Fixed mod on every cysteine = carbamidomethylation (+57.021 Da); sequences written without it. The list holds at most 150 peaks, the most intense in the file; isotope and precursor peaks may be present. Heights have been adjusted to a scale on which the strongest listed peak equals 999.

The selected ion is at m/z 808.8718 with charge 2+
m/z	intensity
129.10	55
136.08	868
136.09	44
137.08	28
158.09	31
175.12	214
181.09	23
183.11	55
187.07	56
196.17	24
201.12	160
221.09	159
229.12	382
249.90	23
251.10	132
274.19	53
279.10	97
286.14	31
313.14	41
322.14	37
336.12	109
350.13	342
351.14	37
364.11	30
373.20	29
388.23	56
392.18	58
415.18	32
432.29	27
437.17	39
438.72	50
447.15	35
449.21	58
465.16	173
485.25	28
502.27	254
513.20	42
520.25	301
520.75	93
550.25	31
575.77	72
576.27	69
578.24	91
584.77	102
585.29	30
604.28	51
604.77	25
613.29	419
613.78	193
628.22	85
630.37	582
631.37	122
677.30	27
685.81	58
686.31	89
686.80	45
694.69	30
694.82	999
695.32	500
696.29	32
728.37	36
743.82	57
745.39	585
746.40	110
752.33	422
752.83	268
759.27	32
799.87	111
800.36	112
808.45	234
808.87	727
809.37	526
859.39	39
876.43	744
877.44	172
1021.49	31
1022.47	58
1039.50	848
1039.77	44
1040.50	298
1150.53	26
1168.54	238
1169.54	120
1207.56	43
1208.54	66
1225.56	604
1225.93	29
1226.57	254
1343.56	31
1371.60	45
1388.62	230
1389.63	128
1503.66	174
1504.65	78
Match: IDYGEYMDKNNVR
Chance of being right: 99%
Formula: C69H105N19O24S
Bonds covered: 12 of 12
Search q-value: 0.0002
Source protein: Single-stranded DNA-binding protein, mitochondrial (SSBP1, Q04837)
Fragment assignments: 175.12: y1, 274.19: y2, 388.23: y3, 502.27: y4, 630.37: y5, 745.39: y6, 373.20: y6^2, 876.43: y7, 438.72: y7^2, 1039.50: y8, 520.25: y8^2, 1168.54: y9, 584.77: y9^2, 1225.56: y10, 613.29: y10^2, 1388.62: y11, 694.82: y11^2, 1503.66: y12, 752.33: y12^2, 229.12: b2, 392.18: b3, 449.21: b4, 578.24: b5, 1343.56: b11, 158.09: y1-NH3, 485.25: y4-NH3, 728.37: y6-NH3, 1021.49: y8-H2O, 1022.47: y8-NH3, 1150.53: y9-H2O, 575.77: y9-H2O^2, 1207.56: y10-H2O, 1208.54: y10-NH3, 604.28: y10-H2O^2, 604.77: y10-NH3^2, 1371.60: y11-NH3, 685.81: y11-H2O^2, 686.31: y11-NH3^2, 743.82: y12-NH3^2, 201.12: a2, 550.25: a5, 799.87: prec-H2O^2, 808.87: prec^2, 187.07: internal-GE, 221.09: internal-YG, 251.10: internal-DY-CO, 279.10: internal-DY, 336.12: internal-DYG, 350.13: internal-YGE, 465.16: internal-DYGE, 513.20: internal-YGEY, 136.08: Y immonium, 137.08: Y immonium isotope, 351.14: internal-YGE isotope, 520.75: y8^2 isotope, 576.27: y9-H2O^2 isotope, 613.78: y10^2 isotope, 631.37: y5 isotope, 695.32: y11^2 isotope, 746.40: y6 isotope, 752.83: y12^2 isotope, 809.37: prec^2 isotope, 877.44: y7 isotope, 1040.50: y8 isotope, 1169.54: y9 isotope, 1226.57: y10 isotope, 1389.63: y11 isotope, 1504.65: y12 isotope

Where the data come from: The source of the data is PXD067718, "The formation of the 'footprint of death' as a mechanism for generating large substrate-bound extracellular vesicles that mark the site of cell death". The biological source of the sample is Homo sapiens. Experimental condition: strain: A431; treatment: BH3-mimetic cocktail (ABT-737 plus S63845); dose: 2.5 µM ABT-737, 0.5 µM S63845. The digest was prepared with trypsin. How were the spectra acquired? On Orbitrap Eclipse, using HCD.